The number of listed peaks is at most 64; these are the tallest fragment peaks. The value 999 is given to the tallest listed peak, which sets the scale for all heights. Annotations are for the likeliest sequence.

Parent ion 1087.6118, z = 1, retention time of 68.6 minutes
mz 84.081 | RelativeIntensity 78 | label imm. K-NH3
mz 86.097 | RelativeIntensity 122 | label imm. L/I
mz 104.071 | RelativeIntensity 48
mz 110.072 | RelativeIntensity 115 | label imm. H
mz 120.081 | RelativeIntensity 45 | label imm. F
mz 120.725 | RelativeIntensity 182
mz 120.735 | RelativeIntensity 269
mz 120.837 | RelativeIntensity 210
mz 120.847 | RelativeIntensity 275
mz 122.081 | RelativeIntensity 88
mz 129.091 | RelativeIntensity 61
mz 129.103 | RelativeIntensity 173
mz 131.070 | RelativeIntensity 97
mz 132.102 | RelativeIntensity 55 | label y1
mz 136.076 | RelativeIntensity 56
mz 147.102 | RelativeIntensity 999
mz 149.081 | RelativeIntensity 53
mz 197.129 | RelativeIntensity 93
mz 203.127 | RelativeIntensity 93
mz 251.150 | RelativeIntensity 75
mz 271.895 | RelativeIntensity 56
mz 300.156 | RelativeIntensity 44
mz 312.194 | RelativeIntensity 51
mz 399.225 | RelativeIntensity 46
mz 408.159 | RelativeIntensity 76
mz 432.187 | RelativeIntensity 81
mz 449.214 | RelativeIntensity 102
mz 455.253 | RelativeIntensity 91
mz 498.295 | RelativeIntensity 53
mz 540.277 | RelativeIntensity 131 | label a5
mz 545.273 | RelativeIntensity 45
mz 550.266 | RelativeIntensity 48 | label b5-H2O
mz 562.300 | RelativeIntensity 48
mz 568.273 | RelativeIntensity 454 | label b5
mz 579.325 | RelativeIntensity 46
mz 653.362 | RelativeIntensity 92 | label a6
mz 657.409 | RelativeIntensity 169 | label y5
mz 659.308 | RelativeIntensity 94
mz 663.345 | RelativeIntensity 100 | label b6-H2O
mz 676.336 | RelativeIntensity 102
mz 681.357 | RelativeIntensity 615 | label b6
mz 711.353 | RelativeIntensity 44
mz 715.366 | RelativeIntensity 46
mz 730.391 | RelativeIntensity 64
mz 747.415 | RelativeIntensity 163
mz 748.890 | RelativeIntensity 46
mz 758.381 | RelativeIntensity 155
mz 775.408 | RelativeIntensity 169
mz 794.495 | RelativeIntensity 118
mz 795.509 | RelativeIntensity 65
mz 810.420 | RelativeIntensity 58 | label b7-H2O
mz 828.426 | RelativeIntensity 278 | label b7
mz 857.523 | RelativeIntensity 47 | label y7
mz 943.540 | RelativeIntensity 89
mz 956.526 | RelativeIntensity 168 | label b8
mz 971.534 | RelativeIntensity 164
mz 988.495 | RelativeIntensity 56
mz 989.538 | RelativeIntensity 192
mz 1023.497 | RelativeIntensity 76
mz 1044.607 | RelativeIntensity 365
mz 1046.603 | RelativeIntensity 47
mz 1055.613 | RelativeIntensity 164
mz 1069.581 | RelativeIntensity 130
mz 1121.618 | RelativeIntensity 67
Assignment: TETVHIFKL - 0.99
Modifications: none
Molecular formula: C51H82N12O14
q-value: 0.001

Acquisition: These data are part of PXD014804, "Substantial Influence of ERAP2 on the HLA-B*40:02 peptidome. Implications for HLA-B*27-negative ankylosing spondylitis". This one is from Homo sapiens. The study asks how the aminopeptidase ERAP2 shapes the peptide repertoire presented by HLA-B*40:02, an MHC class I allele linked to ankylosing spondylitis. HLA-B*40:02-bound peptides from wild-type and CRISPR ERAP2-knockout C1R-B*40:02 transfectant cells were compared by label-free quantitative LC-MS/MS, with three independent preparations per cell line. Sample details: strain: HMy2.C1R transfected with HLA-B*40:02; material: B lymphoblastoid cells; extract: HLA class I-bound peptides (W6/32 immunoaffinity, acid elution). Prep note: protease digestion skipped. Acquisition: HCD on Q Exactive.